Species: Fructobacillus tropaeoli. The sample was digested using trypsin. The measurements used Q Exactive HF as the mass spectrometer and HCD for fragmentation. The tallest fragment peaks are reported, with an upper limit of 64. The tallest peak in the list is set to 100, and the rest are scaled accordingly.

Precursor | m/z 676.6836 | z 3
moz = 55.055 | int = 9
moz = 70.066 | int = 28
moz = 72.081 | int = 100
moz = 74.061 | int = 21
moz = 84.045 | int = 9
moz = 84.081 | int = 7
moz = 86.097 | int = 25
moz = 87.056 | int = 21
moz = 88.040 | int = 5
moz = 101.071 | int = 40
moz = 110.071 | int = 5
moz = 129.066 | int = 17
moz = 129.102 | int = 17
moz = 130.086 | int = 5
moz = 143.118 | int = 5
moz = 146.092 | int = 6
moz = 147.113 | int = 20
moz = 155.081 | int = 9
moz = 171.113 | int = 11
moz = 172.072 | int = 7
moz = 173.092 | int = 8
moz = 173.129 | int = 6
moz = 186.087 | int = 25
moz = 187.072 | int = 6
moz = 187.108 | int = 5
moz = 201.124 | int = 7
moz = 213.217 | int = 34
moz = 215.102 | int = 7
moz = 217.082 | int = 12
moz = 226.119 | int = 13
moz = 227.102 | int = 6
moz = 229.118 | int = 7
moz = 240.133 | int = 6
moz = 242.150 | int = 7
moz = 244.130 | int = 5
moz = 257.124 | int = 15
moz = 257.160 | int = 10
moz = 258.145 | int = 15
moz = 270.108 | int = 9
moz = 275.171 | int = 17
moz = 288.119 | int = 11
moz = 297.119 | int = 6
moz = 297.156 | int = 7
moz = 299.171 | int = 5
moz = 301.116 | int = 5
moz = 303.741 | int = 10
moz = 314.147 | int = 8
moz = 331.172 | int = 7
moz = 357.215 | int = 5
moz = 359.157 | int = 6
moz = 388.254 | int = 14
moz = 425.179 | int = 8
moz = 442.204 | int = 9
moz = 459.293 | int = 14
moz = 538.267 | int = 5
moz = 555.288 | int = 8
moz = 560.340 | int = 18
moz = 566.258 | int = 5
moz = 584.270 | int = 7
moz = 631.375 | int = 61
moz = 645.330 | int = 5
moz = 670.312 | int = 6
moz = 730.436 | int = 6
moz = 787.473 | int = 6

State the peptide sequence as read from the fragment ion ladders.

The neutral mass of the precursor (m/z 676.6836, 3+) is 2027.029 Da.

y series (read from the C-terminus; start 19.018, water plus a proton):
y1 147.113: +128.095 = K
y2 275.171: +128.058 = Q
y3 388.254: +113.083 = L/I
y4 459.293: +71.039 = A
y5 560.340: +101.047 = T
y6 631.375: +71.035 = A
y7 730.436: +99.061 = V
y8 787.473: +57.037 = G
Interval from the last y ion to the full peptide (MH+): 1240.56 = an unassigned stretch

b series, N-terminal end first, starting from the mass of a proton (1.007):
b? 129.066: +128.059 = possibly Q, or A + G
b? 257.124: +128.058 = Q
b? 314.147: +57.023 = G
b? 442.204: +128.057 = Q
b? 555.288: +113.084 = L/I
b? 670.312: +115.024 = D

b 670.312 plus y 787.473 differs from the neutral mass plus two protons by 571.26 = an unassigned stretch

Combined: <128.059>QGQLD<571.26>GVATALQK. These steps give only the mass of each gap. L is written for L/I.

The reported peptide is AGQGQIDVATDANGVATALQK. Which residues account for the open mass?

128.059 = AG (calculated 128.059)
571.26 = VATDAN (calculated 571.260)
Its calculated mass is 2027.028 Da, and the precursor gives 2027.029.

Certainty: high
Fragment assignments:
mz,ion
72.081,immonium V
74.061,y1^2+
84.045,immonium Q-NH3
84.081,immonium K-NH3
86.097,immonium L/I
87.056,immonium N
88.040,immonium D
101.071,a2
129.066,b2
129.102,y1-H2O
130.086,y1-NH3
143.118,int. VA-CO
147.113,y1
155.081,int. AT-H2O
171.113,int. VA
172.072,int. NG
173.092,int. AT
186.087,int. GQ
187.072,int. DA
187.108,int. DV-CO
201.124,int. ID-CO
215.102,int. DV
217.082,int. TD
226.119,int. ATA-H2O
229.118,int. ID
242.150,int. QI
244.130,int. ATA
257.124,b3
257.160,y2-H2O
258.145,y2-NH3
270.108,int. ATD-H2O
275.171,y2
288.119,int. ATD
297.119,b4-NH3
299.171,int. GQI
301.116,int. DAN
314.147,b4
357.215,y7-NH3^2+
359.157,int. ATDA
388.254,y3
425.179,b5-NH3
442.204,b5
459.293,y4
538.267,b6-NH3
555.288,b6
560.340,y5
631.375,y6
670.312,b7
730.436,y7
787.473,y8